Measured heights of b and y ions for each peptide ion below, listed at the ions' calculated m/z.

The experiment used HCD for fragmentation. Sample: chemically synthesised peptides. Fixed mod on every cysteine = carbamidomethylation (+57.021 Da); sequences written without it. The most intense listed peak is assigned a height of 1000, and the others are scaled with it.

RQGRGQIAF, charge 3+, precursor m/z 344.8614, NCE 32
• (166.086, 435) "y1"
• (237.123, 37) "y2"
• (249.648, 33) "b4²⁺"
• (278.159, 103) "b5²⁺"
• (285.167, 8) "b2"
• (342.188, 1000) "b3"
• (398.730, 195) "b7²⁺"
• (434.249, 69) "b8²⁺"
• (555.311, 61) "b5"
• (683.370, 51) "b6"
• (796.454, 27) "b7"

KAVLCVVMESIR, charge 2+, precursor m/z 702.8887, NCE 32
• (175.119, 197) "y1"
• (200.139, 80) "b2"
• (299.208, 214) "b3"
• (375.235, 78) "y3"
• (412.292, 180) "b4"
• (504.278, 60) "y4"
• (572.323, 59) "b5"
• (635.318, 202) "y5"
• (734.387, 411) "y6"
• (833.455, 419) "y7"
• (993.486, 1000) "y8"
• (1106.570, 866) "y9"
• (1205.638, 455) "y10"
• (1276.675, 438) "y11"

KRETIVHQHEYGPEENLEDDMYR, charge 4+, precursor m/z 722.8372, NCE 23
• (175.119, 76) "y1"
• (338.182, 78) "y2"
• (471.205, 73) "y7²⁺"
• (493.588, 74) "b12³⁺"
• (568.953, 206) "b14³⁺"
• (584.250, 75) "y4"
• (611.967, 322) "b15³⁺"
• (649.982, 1000) "b16³⁺"
• (687.676, 388) "b17³⁺"
• (699.277, 514) "y5"
• (711.368, 148) "b11²⁺"
• (739.879, 186) "b12²⁺"
• (807.375, 69) "b20³⁺"
• (828.319, 781) "y6"
• (852.926, 207) "b14²⁺"
• (917.448, 317) "b15²⁺"
• (941.403, 115) "y7"
• (974.469, 432) "b16²⁺"
• (1055.446, 64) "y8"

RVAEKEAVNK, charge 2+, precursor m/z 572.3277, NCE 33
• (147.113, 404) "y1"
• (261.156, 604) "y2"
• (357.201, 267) "b6²⁺"
• (360.224, 161) "y3"
• (392.719, 97) "b7²⁺"
• (431.261, 108) "y4"
• (713.394, 442) "b6"
• (784.431, 1000) "b7"
• (883.500, 631) "b8"
• (997.543, 249) "b9"

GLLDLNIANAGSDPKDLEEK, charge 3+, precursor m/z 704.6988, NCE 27
• (147.113, 62) "y1"
• (171.113, 297) "b2"
• (276.155, 123) "y2"
• (284.197, 143) "b3"
• (399.224, 395) "b4"
• (405.198, 20) "y3"
• (429.732, 140) "y7²⁺"
• (512.308, 120) "b5"
• (518.282, 60) "y4"
• (530.761, 8) "y9²⁺"
• (559.272, 59) "y10²⁺"
• (594.791, 59) "y11²⁺"
• (626.351, 53) "b6"
• (633.309, 36) "y5"
• (651.812, 215) "y12²⁺"
• (687.331, 1000) "y13²⁺"
• (739.435, 64) "b7"
• (743.873, 472) "y14²⁺"
• (761.404, 10) "y6"
• (800.894, 946) "y15²⁺"
• (857.436, 692) "y16²⁺"
• (858.457, 461) "y7"
• (914.950, 667) "y17²⁺"
• (918.971, 11) "b18²⁺"
• (971.492, 293) "y18²⁺"
• (973.484, 30) "y8"
• (1060.516, 27) "y9"
• (1117.537, 103) "y10"
• (1188.574, 70) "y11"
• (1302.617, 72) "y12"
• (1373.654, 90) "y13"
• (1486.738, 11) "y14"

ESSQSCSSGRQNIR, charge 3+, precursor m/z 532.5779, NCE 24
• (217.082, 46) "b2"
• (372.217, 65) "y6²⁺"
• (415.733, 109) "y7²⁺"
• (459.249, 259) "y8²⁺"
• (539.265, 379) "y9²⁺"
• (582.781, 1000) "y10²⁺"
• (646.810, 209) "y11²⁺"
• (690.326, 325) "y12²⁺"
• (733.842, 39) "y13²⁺"

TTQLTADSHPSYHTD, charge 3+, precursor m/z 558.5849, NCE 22
• (134.045, 211) "y1"
• (203.103, 402) "b2"
• (331.161, 124) "b3"
• (360.153, 106) "y6²⁺"
• (472.199, 229) "y8²⁺"
• (565.231, 198) "y10²⁺"
• (615.755, 719) "y11²⁺"
• (672.297, 634) "y12²⁺"
• (719.299, 110) "y6"
• (736.326, 1000) "y13²⁺"

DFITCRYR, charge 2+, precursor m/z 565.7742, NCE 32
• (175.119, 105) "y1"
• (263.103, 205) "b2"
• (327.661, 16) "y4²⁺"
• (338.182, 44) "y2"
• (376.187, 32) "b3"
• (378.185, 28) "y5²⁺"
• (434.727, 53) "y6²⁺"
• (494.283, 6) "y3"
• (508.261, 1000) "y7²⁺"
• (654.314, 15) "y4"
• (755.362, 41) "y5"
• (793.366, 37) "b6"
• (868.446, 14) "y6"
• (956.429, 19) "b7"

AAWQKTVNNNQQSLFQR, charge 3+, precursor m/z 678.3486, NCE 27
• (143.081, 138) "b2"
• (175.119, 175) "y1"
• (303.178, 226) "y2"
• (329.161, 114) "b3"
• (450.240, 532) "b8²⁺"
• (450.246, 532) "y3"
• (457.219, 112) "b4"
• (507.262, 51) "b9²⁺"
• (510.765, 34) "y8²⁺"
• (563.330, 310) "y4"
• (564.283, 148) "b10²⁺"
• (585.314, 39) "b5"
• (628.313, 256) "b11²⁺"
• (650.362, 1000) "y5"
• (686.362, 40) "b6"
• (692.342, 38) "b12²⁺"
• (778.421, 784) "y6"
• (785.430, 86) "b7"
• (788.913, 204) "y13²⁺"
• (852.942, 194) "y14²⁺"
• (899.473, 55) "b8"
• (906.479, 244) "y7"
• (945.982, 293) "y15²⁺"
• (1013.516, 56) "b9"
• (1020.522, 119) "y8"
• (1127.559, 54) "b10"

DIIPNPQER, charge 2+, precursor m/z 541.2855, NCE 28
• (175.119, 22) "y1"
• (229.118, 373) "b2"
• (265.140, 7) "y4²⁺"
• (304.162, 4) "y2"
• (322.162, 7) "y5²⁺"
• (342.202, 55) "b3"
• (370.688, 375) "y6²⁺"
• (427.230, 120) "y7²⁺"
• (432.220, 3) "y3"
• (439.255, 3) "b4"
• (483.772, 2) "y8²⁺"
• (529.273, 162) "y4"
• (643.316, 45) "y5"
• (740.369, 1000) "y6"
• (853.453, 71) "y7"

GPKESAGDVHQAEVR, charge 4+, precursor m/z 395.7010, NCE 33
• (155.081, 150) "b2"
• (175.119, 311) "y1"
• (274.187, 613) "y2"
• (326.826, 57) "b10³⁺"
• (370.196, 1000) "y6²⁺"
• (403.230, 131) "y3"
• (412.219, 129) "b4"
• (419.730, 310) "y7²⁺"
• (474.267, 467) "y4"
• (477.244, 94) "y8²⁺"
• (499.251, 412) "b5"
• (505.754, 683) "y9²⁺"
• (541.273, 126) "y10²⁺"
• (570.288, 62) "b6"
• (602.326, 931) "y5"
• (739.385, 341) "y6"